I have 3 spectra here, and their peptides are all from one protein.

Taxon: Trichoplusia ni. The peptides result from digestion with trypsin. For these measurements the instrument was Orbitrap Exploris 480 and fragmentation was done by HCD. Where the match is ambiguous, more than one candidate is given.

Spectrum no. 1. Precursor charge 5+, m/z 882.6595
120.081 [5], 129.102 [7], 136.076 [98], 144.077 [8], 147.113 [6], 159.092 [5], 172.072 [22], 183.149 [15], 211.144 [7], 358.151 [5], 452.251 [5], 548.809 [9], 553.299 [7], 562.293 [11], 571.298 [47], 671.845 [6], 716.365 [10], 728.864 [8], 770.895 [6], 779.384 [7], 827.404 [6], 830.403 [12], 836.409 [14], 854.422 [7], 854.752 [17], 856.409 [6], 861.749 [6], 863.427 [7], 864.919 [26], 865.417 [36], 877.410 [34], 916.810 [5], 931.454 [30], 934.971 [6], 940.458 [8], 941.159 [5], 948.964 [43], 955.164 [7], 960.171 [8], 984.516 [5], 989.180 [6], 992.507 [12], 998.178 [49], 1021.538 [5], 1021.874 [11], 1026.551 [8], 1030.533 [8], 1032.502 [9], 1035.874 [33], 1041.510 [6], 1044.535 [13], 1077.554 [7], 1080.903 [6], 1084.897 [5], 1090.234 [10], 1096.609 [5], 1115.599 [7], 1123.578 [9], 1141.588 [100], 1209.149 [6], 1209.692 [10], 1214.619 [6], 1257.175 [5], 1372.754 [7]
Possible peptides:
- (carb)-QWPARPGLQHQNSQGPAPSVTLNRTINLYPLTNYTFGTK, probability 0.90
Annotated peaks: 147.113 = y1 | 452.251 = y4 | 553.299 = y5 | 716.365 = y6 | 830.403 = y7 | 931.454 = y8 | 1044.535 = y9 | 1141.588 = y10 | 571.298 = y10++ | 1115.599 = y19++ | 1257.175 = y22++ | 172.072 = b1 | 358.151 = b2 | 836.409 = b7 | 1077.554 = b9 | 1214.619 = b10 | 671.845 = b11++ | 728.864 = b12++ | 864.919 = b15++ | 948.964 = b17++ | 960.171 = b26+++ | 998.178 = b27+++ | 1035.874 = b28+++ | 1090.234 = b29+++ | 129.102 = y1-H2O | 1123.578 = y10-H2O | 562.293 = y10-H2O++ | 827.404 = b14-H2O++ | 856.409 = b15-NH3++ | 940.458 = b17-NH3++ | 1032.502 = b19-NH3++ | 144.077 = a1 | 183.149 = int. PL-CO | 211.144 = int. PL | 120.081 = imm. F | 136.076 = imm. Y | 159.092 = imm. W | 865.417 = b15++ isotope

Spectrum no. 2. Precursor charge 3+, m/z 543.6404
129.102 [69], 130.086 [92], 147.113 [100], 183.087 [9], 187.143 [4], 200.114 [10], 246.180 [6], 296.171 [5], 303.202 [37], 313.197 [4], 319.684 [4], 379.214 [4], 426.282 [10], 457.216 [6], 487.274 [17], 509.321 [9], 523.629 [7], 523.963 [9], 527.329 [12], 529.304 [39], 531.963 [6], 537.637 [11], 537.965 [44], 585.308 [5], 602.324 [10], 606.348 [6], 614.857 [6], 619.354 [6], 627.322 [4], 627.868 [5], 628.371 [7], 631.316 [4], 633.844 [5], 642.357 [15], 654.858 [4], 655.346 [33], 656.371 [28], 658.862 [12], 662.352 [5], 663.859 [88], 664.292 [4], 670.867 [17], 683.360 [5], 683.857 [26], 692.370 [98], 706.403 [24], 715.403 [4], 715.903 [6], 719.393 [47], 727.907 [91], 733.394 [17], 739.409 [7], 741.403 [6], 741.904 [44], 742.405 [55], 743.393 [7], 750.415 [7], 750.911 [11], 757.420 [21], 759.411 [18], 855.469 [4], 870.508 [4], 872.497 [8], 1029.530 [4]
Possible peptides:
- (carb)-RLLTETLGRQDGVK, probability 0.85
Annotated peaks: 147.113 = y1 | 246.180 = y2 | 303.202 = y3 | 759.411 = y7 | 872.497 = y8 | 487.274 = y9++ | 602.324 = y11++ | 658.862 = y12++ | 715.403 = y13++ | 200.114 = b1 | 313.197 = b2 | 426.282 = b3 | 527.329 = b4 | 656.371 = b5 | 757.420 = b6 | 379.214 = b6++ | 870.508 = b7 | 606.348 = b10++ | 663.859 = b11++ | 692.370 = b12++ | 741.904 = b13++ | 129.102 = y1-H2O | 130.086 = y1-NH3 | 741.403 = y7-H2O | 855.469 = y8-NH3 | 706.403 = y13-H2O++ | 296.171 = b2-NH3 | 509.321 = b4-H2O | 319.684 = b5-H2O++ | 739.409 = b6-H2O | 654.858 = b11-H2O++ | 655.346 = b11-NH3++ | 683.360 = b12-H2O++ | 683.857 = b12-NH3++ | 733.394 = b13-NH3++ | 537.637 = p-H2O+++ | 537.965 = p-NH3+++ | 457.216 = int. GRQD | 715.903 = y13++ isotope | 742.405 = b13++ isotope

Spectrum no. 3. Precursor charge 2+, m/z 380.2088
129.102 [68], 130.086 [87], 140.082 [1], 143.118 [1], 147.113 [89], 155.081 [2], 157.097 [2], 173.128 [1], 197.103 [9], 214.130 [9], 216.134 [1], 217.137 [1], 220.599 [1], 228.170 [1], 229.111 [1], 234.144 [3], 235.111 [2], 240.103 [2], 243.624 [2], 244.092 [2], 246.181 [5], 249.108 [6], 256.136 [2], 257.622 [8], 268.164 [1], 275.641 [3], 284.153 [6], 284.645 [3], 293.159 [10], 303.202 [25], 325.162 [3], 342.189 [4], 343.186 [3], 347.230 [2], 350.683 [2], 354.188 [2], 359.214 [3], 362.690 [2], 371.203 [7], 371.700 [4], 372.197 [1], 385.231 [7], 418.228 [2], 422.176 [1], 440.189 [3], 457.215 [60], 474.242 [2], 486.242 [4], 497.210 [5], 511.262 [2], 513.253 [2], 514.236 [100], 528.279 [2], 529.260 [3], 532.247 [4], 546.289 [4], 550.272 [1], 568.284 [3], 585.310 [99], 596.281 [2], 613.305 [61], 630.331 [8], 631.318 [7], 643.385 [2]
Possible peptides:
- GRQDGVK, probability 0.98
Annotated peaks: 147.113 = y1 | 246.181 = y2 | 303.202 = y3 | 418.228 = y4 | 546.289 = y5 | 214.130 = b2 | 342.189 = b3 | 457.215 = b4 | 229.111 = b4++ | 514.236 = b5 | 257.622 = b5++ | 613.305 = b6 | 129.102 = y1-H2O | 130.086 = y1-NH3 | 228.170 = y2-H2O | 528.279 = y5-H2O | 529.260 = y5-NH3 | 343.186 = y6-NH3++ | 197.103 = b2-NH3 | 325.162 = b3-NH3 | 440.189 = b4-NH3 | 220.599 = b4-NH3++ | 497.210 = b5-NH3 | 249.108 = b5-NH3++ | 596.281 = b6-NH3 | 486.242 = a5 | 585.310 = a6 | 371.203 = p-H2O++ | 157.097 = int. GV | 244.092 = int. QD

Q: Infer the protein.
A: Cleavage and polyadenylation specificity factor subunit 5 (LOC113508922, A0A7E5X3X5).

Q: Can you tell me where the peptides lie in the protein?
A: QWPARPGLQHQNSQGPAPSVTLNRTINLYPLTNYTFGTK (12-50), RLLTETLGRQDGVK (123-136), GRQDGVK (130-136).

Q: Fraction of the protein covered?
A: The sequence coverage is 53 of 227 residues, equal to 23%.